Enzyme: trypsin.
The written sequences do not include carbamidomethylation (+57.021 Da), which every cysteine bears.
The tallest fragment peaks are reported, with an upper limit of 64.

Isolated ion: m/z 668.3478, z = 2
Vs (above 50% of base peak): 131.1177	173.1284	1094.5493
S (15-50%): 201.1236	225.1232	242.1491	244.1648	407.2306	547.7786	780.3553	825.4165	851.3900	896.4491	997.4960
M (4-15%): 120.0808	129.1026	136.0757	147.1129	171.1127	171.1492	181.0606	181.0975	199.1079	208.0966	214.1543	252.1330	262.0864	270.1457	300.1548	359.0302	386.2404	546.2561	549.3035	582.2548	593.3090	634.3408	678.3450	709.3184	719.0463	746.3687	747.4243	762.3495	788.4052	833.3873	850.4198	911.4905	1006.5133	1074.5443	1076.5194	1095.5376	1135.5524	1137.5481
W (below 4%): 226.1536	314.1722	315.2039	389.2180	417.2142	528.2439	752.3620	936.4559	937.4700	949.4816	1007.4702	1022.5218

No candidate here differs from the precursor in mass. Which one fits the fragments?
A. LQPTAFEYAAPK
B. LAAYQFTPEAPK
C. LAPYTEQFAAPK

Which one? A, LQPTAFEYAAPK.

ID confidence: probable, 90%
Explained peaks:
- y1, 147.1129
- y2, 244.1648
- y3, 315.2039
- y4, 386.2404
- y5, 549.3035
- y6, 678.3450
- y7, 825.4165
- y8, 896.4491
- y9, 997.4960
- y10, 1094.5493
- y10 2+, 547.7786
- b2, 242.1491
- y1-H2O, 129.1026
- y2-H2O, 226.1536
- b2-NH3, 225.1232
- a2, 214.1543
- int(PT-CO), 171.1127
- int(PT-H2O), 181.0975
- int(PT), 199.1079
- int(PTA-H2O), 252.1330
- int(PTA), 270.1457
- int(PTAF), 417.2142
- int(PTAFE), 546.2561
- int(PTAFEY), 709.3184
- imm F, 120.0808
- imm Y, 136.0757